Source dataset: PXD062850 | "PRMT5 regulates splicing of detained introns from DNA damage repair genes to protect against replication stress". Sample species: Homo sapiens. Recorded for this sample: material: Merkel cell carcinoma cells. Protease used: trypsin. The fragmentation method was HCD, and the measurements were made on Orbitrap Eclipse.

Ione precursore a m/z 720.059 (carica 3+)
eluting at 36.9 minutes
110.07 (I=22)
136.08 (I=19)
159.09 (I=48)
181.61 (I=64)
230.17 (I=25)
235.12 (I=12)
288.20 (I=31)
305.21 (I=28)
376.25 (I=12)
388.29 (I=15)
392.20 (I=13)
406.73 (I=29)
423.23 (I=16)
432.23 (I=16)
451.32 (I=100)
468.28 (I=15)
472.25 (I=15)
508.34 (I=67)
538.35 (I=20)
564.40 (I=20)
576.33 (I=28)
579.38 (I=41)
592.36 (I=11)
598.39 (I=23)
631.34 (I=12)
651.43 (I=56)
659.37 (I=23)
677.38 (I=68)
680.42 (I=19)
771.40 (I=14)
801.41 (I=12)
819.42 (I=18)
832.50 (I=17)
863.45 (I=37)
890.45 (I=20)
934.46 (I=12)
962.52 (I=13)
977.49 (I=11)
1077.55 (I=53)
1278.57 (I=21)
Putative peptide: [+304.2071]-AAETWVDISSNTAGK[+304.2071]
Certainty: 0.99
Next best: none
Elemental formula: C82[13C]14H154N20[15N]4O31; Calculated monoisotopic mass: 2157.1563 Da; Share of listed intensity explained: 49%; Bond coverage: 10 of 14; Protein match: Neutral alpha-glucosidase AB (GANAB, Q14697); Protein positions: 318-332; Species: Homo sapiens; Measured neutral mass: 2157.155 Da; Peptide ends: one end was not made by the enzyme
Annotated peaks: imm W (159.09) | intact tag (305.21) | b1 (376.25) | y1 (451.32) | y2 (508.34) | b3 (576.33) | y3 (579.38) | b4-H2O (659.37) | b4 (677.38) | y4 (680.42) | b5 (863.45) | b6 (962.52) | b7 (1077.55)